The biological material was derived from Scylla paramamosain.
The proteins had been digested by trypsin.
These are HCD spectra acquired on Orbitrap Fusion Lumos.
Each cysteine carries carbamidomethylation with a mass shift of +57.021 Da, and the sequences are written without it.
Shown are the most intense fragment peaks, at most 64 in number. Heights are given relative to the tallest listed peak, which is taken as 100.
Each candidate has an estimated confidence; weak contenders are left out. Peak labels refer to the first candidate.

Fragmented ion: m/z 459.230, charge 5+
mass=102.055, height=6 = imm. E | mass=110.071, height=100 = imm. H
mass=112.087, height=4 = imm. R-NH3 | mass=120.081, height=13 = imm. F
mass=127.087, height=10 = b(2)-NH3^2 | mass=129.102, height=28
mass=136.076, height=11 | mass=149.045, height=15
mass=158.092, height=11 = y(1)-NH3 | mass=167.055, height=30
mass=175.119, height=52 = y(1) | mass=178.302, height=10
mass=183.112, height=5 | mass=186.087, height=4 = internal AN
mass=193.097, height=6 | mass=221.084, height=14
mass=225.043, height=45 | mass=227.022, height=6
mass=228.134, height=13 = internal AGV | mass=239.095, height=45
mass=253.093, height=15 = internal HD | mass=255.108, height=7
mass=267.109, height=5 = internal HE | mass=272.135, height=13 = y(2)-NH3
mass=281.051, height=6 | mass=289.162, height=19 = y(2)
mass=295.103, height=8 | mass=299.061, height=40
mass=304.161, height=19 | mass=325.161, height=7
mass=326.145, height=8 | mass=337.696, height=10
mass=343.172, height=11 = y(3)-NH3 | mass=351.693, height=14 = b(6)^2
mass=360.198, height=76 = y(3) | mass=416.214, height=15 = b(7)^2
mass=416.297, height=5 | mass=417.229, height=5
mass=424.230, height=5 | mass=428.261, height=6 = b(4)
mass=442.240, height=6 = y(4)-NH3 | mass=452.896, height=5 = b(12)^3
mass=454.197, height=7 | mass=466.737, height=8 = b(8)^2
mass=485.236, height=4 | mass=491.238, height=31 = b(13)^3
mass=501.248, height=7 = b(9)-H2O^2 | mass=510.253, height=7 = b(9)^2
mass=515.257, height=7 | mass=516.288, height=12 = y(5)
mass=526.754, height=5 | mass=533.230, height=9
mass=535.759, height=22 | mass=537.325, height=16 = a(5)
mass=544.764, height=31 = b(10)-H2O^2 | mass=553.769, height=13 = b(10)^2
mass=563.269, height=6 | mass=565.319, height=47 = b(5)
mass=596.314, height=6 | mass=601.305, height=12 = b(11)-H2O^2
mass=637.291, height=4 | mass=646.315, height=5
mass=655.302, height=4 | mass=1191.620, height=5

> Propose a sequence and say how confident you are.
RLTGHHETSSIHDFSAGVANR
Estimated confidence: 99%

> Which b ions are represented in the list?
b4, b5, b6, b7, b8, b9, b10, b12 and b13.

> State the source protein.
Glutamine synthetase (O3P69_012085, A0AAW0TCJ6), residues 439 to 459.

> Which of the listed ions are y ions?
y1, y2, y3 and y5.

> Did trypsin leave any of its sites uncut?
After R1; 1 in total.